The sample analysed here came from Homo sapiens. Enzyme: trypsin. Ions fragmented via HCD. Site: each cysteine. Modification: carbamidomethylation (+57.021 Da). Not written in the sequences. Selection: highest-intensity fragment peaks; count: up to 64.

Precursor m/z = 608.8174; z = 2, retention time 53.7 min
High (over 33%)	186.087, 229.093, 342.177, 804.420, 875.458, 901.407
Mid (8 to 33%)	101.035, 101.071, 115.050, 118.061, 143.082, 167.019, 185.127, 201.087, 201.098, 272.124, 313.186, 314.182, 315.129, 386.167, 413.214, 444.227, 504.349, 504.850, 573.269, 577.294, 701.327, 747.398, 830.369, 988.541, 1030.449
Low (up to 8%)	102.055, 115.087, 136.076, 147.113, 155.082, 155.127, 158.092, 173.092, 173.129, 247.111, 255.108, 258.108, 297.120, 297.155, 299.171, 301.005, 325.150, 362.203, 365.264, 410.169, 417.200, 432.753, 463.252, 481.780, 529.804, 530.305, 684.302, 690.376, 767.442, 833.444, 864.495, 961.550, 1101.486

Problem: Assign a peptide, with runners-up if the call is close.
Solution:
- [+43.0058]-GQIAGGINTGSAK (very high)

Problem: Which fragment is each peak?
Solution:
b1: 101.035
Q immonium: 101.071
int(GG): 115.050
y1: 147.113
int(IA): 185.127
int(AGG): 186.087
a2: 201.098
b2: 229.093
int(IAGG): 299.171
int(QIA): 313.186
a3: 314.182
b3-NH3: 325.150
b3: 342.177
y4: 362.203
b4: 413.214
y5: 463.252
y6: 577.294
y7: 690.376
y8: 747.398
y9: 804.420
y10: 875.458
y11: 988.541

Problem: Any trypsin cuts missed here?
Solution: Count: 0.